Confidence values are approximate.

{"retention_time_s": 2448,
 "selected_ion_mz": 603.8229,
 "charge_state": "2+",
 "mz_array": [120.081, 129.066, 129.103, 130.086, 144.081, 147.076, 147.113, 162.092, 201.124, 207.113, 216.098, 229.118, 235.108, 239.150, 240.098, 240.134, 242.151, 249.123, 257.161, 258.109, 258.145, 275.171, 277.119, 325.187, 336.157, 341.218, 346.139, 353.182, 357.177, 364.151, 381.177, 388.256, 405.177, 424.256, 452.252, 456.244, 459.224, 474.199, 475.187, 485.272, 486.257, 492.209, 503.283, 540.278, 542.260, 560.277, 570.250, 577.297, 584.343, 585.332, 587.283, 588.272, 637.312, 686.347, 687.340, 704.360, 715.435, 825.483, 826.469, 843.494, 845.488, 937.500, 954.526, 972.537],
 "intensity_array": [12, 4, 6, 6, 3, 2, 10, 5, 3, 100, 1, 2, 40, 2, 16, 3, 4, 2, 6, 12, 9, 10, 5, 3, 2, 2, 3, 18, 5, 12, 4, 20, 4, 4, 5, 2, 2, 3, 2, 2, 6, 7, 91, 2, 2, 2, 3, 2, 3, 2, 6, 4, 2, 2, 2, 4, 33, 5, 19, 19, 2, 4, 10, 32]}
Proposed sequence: SFEQLVN(deam)LQK
Confidence: confident, 99%
Other possibilities: none
Chemical formula: C54H87N13O18 | Calculated mass: 1205.6292 Da | Explained intensity: 86% | Bonds covered: 7 of 9 | Species: Homo sapiens | Observed mass: 1205.631 Da | Order not fixed by the main ion series: S1-F2, L5-V6
Interpreted peaks: 120.081 -> imm F, 129.103 -> y1-H2O, 130.086 -> y1-NH3, 147.113 -> y1, 201.124 -> N(deam)L-CO internal, 207.113 -> a2, 229.118 -> N(deam)L internal, 235.108 -> b2, 240.098 -> EQ-H2O internal, 242.151 -> QL internal, 249.123 -> FE-CO internal, 257.161 -> y2-H2O, 258.109 -> EQ internal, 258.145 -> y2-NH3, 275.171 -> y2, 277.119 -> FE internal, 336.157 -> a3, 341.218 -> QLV internal, 346.139 -> b3-H2O, 357.177 -> N(deam)LQ internal, 364.151 -> b3, 388.256 -> y3, 405.177 -> FEQ internal, 456.244 -> QLVN(deam) internal, 474.199 -> b4-H2O, 475.187 -> b4-NH3, 485.272 -> y4-H2O, 486.257 -> y4-NH3, 492.209 -> b4, 503.283 -> y4, 587.283 -> b5-H2O, 588.272 -> b5-NH3, 686.347 -> b6-H2O, 687.340 -> b6-NH3, 704.360 -> b6, 715.435 -> y6, 826.469 -> y7-NH3, 843.494 -> y7, 954.526 -> y8-H2O, 972.537 -> y8

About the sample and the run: The origin of the sample is Homo sapiens. Proteins were subjected to digestion with trypsin. MS2 fragmentation method: HCD.